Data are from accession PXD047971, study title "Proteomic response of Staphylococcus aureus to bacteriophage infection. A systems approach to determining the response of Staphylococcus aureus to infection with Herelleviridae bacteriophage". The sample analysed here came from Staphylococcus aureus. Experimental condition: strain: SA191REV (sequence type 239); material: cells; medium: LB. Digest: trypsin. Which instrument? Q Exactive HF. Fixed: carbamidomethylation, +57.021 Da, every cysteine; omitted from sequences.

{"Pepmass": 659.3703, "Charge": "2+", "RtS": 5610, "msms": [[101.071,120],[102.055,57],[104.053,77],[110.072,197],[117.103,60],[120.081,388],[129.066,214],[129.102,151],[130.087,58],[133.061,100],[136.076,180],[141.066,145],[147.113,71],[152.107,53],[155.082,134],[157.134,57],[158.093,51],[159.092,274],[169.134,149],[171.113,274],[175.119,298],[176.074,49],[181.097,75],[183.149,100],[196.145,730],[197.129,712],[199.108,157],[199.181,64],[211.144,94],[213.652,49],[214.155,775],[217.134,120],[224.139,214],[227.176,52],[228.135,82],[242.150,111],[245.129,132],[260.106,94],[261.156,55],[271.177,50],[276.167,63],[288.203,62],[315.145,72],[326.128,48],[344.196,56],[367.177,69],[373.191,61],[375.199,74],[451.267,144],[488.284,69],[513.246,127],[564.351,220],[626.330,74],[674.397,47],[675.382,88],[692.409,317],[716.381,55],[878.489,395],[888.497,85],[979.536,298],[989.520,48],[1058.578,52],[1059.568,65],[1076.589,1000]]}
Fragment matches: 101.071: a1 | 136.076: imm Y | 158.093: y1-17 | 159.092: imm W | 171.113: internal-PT-28 | 175.119: y1 | 181.097: internal-PT-18 | 183.149: internal-LP-28 | 199.108: internal-PT | 211.144: internal-LP | 214.155: a2 | 224.139: b2-18 | 242.150: b2 | 271.177: y2-17 | 288.203: y2 | 315.145: internal-WQ | 451.267: y3 | 513.246: internal-PTWQ | 564.351: y4 | 626.330: b5 | 675.382: y5-17 | 692.409: y5 | 878.489: y6 | 979.536: y7 | 1058.578: y8-18 | 1059.568: y8-17 | 1076.589: y8
Peptide call: QLPTWQLYLR
Confidence in the match: 0.99
Formula: C63H96N16O15
Monoisotopic mass: 1316.7241 Da
Precursor error: +1.5 ppm
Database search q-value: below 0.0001